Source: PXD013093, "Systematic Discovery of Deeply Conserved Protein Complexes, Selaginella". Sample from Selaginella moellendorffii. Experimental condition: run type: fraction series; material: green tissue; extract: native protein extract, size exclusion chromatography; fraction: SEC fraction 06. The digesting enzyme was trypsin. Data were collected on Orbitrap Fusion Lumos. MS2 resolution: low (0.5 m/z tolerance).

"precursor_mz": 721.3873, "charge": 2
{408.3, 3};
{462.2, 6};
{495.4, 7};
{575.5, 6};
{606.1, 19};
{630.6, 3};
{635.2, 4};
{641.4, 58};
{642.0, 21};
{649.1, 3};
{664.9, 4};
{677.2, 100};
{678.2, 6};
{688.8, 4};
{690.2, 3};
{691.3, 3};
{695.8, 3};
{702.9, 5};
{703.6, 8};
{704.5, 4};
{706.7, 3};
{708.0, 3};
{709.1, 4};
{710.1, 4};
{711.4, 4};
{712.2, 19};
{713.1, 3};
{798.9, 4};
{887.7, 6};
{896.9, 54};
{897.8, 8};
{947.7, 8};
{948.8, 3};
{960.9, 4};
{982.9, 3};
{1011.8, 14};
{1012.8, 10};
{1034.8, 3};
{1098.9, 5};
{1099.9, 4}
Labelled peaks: 408.3 -> b5, 495.4 -> b6, 712.2 -> precursor-H2O 2+
Match: APPAASPPPPVVEAAA (low, 60%); something else (low, 40%)
Precursor neutral mass: 1440.760 Da